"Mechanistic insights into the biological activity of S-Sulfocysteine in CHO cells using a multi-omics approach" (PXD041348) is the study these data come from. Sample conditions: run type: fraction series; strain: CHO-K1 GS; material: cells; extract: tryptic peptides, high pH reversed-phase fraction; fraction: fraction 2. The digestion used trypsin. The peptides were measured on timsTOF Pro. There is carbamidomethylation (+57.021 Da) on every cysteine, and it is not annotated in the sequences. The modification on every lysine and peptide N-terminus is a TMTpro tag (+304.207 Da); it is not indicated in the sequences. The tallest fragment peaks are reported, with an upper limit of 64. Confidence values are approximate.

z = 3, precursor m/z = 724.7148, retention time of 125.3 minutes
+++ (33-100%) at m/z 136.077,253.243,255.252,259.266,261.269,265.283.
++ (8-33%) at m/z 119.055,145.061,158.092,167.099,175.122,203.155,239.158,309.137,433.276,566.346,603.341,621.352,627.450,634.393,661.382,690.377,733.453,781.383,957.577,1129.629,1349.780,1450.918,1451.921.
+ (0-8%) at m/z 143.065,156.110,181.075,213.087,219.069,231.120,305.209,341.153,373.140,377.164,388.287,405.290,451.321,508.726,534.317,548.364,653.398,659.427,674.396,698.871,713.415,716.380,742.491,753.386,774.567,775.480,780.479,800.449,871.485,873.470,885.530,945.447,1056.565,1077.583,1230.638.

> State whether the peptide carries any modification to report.
No, nothing to report.

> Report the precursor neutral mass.
It is 2171.123 Da, since (m/z − 1.00728) × 3 gives that value.

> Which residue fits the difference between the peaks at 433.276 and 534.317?
The gap amounts to 101.041; the matching residue is threonine (T) at residue mass 101.048.

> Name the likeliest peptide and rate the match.
GATSCYVGDNTDLIILR
Posterior probability: 99%
Also possible: none close

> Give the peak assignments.
136.08 [imm. Y]; 158.09 [y1-NH3]; 175.12 [y1]; 433.28 [b2]; 534.32 [b3]; 603.34 [b4-H2O]; 621.35 [b4]; 627.45 [y5]; 742.49 [y6]; 781.38 [b5]; 957.58 [y8]; 1129.63 [y10]

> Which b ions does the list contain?
b2, b3, b4 and b5.

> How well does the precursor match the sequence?
The m/z calculates to 724.7145, so the error is +0.4 ppm.